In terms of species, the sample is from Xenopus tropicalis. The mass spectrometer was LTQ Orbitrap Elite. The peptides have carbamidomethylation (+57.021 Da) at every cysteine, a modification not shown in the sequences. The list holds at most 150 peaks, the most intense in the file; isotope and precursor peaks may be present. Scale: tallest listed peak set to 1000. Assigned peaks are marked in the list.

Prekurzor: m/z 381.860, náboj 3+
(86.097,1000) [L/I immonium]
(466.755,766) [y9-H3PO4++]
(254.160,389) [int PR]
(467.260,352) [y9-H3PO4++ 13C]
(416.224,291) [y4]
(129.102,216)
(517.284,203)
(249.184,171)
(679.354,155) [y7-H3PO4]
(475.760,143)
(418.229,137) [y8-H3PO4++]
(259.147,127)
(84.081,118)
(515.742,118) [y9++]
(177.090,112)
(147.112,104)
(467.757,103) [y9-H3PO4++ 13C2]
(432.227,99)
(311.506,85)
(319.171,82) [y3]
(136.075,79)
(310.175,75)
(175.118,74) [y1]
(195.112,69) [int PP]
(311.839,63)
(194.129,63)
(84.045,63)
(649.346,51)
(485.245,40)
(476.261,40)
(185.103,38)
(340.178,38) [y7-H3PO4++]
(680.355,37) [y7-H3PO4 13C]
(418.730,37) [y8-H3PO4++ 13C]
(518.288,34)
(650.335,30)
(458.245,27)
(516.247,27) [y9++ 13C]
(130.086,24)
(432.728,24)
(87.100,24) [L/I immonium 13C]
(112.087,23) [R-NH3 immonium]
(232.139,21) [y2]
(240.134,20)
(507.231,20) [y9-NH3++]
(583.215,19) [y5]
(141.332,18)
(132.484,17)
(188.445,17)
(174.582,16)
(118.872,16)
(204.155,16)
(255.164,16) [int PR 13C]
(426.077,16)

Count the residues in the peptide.
Number of residues: 10.

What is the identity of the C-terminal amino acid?
R = arginine.

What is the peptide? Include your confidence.
LPRPPS(ph)PSGR
Certainty: 99%